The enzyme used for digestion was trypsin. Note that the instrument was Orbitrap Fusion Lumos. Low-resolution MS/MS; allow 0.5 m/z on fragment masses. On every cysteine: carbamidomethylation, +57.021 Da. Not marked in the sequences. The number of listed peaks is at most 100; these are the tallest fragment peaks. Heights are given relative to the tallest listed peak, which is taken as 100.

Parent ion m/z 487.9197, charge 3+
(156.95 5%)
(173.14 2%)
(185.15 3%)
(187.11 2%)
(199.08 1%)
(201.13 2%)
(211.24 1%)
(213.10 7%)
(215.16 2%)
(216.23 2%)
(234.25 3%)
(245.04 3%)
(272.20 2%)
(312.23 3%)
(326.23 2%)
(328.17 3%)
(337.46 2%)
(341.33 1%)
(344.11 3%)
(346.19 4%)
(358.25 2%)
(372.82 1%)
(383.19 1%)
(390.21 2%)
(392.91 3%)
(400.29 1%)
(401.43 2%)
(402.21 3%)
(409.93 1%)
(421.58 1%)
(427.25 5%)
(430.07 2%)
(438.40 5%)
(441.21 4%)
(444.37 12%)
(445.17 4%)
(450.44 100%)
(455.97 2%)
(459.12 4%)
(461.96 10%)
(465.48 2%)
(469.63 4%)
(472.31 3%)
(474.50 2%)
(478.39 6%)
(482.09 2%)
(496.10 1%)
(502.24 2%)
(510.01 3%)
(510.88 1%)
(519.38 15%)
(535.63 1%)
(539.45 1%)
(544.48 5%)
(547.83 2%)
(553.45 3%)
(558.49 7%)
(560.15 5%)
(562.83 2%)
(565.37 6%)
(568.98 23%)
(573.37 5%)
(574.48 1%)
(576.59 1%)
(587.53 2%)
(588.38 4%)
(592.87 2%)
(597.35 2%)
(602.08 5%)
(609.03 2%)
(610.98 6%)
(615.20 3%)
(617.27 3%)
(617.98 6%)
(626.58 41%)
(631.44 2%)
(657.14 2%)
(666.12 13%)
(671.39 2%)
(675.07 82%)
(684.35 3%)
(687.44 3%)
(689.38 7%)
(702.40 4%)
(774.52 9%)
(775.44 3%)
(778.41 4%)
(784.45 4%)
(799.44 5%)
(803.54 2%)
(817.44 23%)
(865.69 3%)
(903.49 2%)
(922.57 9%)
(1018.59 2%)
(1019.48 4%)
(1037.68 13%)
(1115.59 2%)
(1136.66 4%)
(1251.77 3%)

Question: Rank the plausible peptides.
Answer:
1. IPDVDGSGRPPHSK (confidence 99%)

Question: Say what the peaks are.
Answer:
450.44 → y13^3
675.07 → y13^2
626.58 → y12^2
568.98 → y11^2
519.38 → y10^2
666.12 → y13-18^2
1037.68 → y10
444.37 → y13-18^3
461.96 → y9^2
922.57 → y9
565.37 → y5
778.41 → y7
1136.66 → y11
1251.77 → y12
234.25 → y2
865.69 → y8
684.35 → b7
216.23 → y2-18

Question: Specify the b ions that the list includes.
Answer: b7.

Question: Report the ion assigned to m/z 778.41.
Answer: That's y7 at m/z 778.41, in other words the last 7 residues (GRPPHSK), charge 1+.